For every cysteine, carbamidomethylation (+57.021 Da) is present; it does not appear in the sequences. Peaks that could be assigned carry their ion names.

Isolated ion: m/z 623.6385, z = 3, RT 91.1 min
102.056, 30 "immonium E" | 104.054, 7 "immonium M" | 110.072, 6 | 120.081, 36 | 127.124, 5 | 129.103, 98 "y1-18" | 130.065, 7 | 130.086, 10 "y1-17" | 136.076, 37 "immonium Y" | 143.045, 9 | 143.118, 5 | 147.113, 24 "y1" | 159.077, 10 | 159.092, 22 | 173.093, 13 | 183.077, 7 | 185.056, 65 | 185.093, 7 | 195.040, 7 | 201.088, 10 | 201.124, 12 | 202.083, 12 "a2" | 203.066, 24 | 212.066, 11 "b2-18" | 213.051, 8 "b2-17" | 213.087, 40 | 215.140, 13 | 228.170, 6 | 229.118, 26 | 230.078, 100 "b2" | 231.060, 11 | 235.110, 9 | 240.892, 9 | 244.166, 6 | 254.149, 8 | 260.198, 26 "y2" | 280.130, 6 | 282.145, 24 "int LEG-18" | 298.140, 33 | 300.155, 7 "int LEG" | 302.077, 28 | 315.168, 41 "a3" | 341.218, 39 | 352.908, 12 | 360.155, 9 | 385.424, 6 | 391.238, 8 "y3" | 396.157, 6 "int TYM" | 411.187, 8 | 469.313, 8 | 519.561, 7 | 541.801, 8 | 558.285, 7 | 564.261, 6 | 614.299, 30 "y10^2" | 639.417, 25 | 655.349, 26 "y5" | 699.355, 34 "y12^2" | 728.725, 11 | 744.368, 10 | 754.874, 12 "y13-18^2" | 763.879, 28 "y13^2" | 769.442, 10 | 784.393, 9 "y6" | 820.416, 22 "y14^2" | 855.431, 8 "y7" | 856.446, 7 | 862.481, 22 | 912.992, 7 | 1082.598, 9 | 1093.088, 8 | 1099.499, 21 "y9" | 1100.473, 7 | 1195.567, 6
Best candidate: DNLEGLKDEAETYMLK - firm, 99%
Molecular formula: C80H129N19O30S | Calculated mass: 1867.8873 Da | Mass error: +3.4 ppm | Explained intensity: 49% | From protein: Structural maintenance of chromosomes protein 4 (SMC4, Q9FJL0) | Taxon: Arabidopsis thaliana | Observed mass: 1867.894 Da | Order not fixed by the main ion series: D1-N2, G5-L6, D8-E9, T12-Y13

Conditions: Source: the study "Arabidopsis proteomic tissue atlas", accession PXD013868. Organism: Arabidopsis thaliana. The peptides come from proteins digested with trypsin. The peptide ions were fragmented by HCD; the mass spectrometer was Q Exactive HF.